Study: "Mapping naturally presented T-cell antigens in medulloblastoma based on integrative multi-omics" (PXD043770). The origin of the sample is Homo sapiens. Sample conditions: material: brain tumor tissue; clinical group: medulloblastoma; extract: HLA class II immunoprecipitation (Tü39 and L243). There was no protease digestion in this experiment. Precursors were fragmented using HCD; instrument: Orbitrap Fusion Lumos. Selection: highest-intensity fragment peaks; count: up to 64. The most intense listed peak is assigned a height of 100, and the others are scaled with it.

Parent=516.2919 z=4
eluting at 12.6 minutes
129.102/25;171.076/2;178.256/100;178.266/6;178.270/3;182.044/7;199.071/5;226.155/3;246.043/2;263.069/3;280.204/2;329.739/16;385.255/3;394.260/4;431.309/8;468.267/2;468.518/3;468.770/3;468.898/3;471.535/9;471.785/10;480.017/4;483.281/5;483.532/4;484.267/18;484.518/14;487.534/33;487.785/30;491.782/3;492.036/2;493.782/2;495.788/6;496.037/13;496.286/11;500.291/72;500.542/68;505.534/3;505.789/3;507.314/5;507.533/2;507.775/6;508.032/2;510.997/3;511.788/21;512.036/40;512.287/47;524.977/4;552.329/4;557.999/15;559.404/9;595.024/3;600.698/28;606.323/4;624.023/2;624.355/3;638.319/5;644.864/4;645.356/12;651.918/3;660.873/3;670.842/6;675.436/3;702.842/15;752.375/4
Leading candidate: DM(ox)KVRKSSTPEEVKKRK
Match confidence: secure
Formula: C86H156N28O28S
Mass error: +1.0 ppm
Share of listed intensity explained: 61%
From protein: Cofilin-1 (CFL1, P23528)
Protein's organism: Homo sapiens
Observed mass: 2061.138 Da
Order not shown by the fragments: R5-K6, S7-E11, K15-K17
Peak labels: [(129.10, "y1-H2O+"), (199.07, "b2-CH4SO+"), (263.07, "b2+"), (280.20, "y4++"), (329.74, "y5++"), (385.26, "y6-H2O++"), (394.26, "y6++"), (431.31, "y3+"), (468.90, "b12+++"), (487.53, "y16++++"), (487.79, "y16++++ isotope"), (500.29, "parent-CH4SO++++"), (500.54, "parent-CH4SO++++ isotope"), (511.79, "parent-H2O++++"), (512.04, "parent-NH3++++"), (512.29, "parent-NH3++++ isotope"), (524.98, "y13+++"), (558.00, "y14+++"), (559.40, "y4+"), (600.70, "y15+++"), (638.32, "b11++"), (644.86, "y11++"), (702.84, "b12++"), (752.38, "b13++")]